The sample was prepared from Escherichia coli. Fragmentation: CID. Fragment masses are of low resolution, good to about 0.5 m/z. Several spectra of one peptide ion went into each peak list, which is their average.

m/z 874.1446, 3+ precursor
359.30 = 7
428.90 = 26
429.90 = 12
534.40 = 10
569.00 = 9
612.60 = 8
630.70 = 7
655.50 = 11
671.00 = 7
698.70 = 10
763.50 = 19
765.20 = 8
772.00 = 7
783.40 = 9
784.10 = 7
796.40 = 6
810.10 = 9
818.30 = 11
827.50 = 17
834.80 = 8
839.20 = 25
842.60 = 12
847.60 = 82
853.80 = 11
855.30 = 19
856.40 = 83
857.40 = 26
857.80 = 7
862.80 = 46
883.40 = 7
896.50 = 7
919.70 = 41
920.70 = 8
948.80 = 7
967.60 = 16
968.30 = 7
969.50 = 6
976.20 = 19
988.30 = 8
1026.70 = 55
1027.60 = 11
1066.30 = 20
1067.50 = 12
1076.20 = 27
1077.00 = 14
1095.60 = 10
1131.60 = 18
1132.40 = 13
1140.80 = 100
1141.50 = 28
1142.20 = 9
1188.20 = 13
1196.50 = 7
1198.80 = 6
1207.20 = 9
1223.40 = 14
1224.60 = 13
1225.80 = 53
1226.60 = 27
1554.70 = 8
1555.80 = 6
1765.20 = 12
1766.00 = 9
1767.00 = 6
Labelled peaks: 359.30: y3, 856.40: y8, 428.90: y8^2, 1066.30: y10, 655.50: y12^2, 698.70: y13^2, 763.50: y14^2, 827.50: y15^2, 862.80: y16^2, 919.70: y17^2, 976.20: y18^2, 1026.70: y19^2, 1076.20: y20^2, 1140.80: y21^2, 1225.80: y23^2, 783.40: b8, 896.50: b9, 967.60: b10, 1095.60: b11, 1554.70: b15, 883.40: b17^2, 1131.60: b22^2 or y21-H2O^2, 1188.20: b23^2 or y22-H2O^2, 857.40: y8 isotope, 1067.50: y10 isotope, 1555.80: b15 isotope
Shortlist:
  AVGIEVTLLAQESDKPLPEEAALAR (99%)
PTMs: none
Molecular formula: C115H194N30O39
Calculated mass: 2619.4119 Da
Share of listed intensity explained: 58%
Cleavages seen: 14 of 24
From protein: Bifunctional NAD(P)H-hydrate repair enzyme Nnr (nnr, P31806)
Order taken from the database: A1-V2, G3-I4, D14-K15, P16-L17, P18-A22, L23-R25